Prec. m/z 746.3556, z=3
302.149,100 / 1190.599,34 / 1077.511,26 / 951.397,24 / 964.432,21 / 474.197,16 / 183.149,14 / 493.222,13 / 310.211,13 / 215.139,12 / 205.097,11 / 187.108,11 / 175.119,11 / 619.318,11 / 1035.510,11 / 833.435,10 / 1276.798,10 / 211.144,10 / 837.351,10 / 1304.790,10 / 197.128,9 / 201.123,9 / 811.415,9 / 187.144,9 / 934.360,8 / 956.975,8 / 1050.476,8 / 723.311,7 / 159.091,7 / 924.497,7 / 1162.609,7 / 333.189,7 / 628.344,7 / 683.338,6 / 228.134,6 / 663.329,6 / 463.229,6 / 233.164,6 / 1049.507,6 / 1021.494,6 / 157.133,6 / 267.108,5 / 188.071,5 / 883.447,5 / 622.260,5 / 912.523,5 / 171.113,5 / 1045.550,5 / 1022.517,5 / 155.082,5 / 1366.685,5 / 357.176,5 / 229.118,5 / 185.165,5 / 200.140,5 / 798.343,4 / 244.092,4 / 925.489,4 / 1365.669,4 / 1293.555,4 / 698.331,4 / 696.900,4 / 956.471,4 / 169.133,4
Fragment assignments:
y2 +WK: 333.19
y3 +C[+57.0215]: 493.22
y4 +E: 622.26
y5 +T: 723.31
y6 +N: 837.35
y7 +N: 951.40
y8 +V: 1050.48
y11 +GDA: 1293.56
b2 +LT: 215.14
y7-NH3: 934.36
b2-H2O: 197.13
b3-H2O: 310.21
a2: 187.14
internal GDA: 244.09
internal PGF: 302.15
internal PGFGD: 474.20
imm(W): 159.09
Leading candidate: LTIVDTPGFGDAVNNTEC[+57.0215]WK (confidence 0.90)
Molecular formula: C98H149N25O33S
Error: -0.9 ppm
Explained intensity: 40%
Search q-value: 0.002
Taxon: Mus musculus
Observed mass: 2236.045 Da

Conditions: Sample from Mus musculus. Sample details: genotype: wild type. The proteins underwent trypsin digestion. The instrument was Q Exactive Plus, and the fragmentation method was HCD.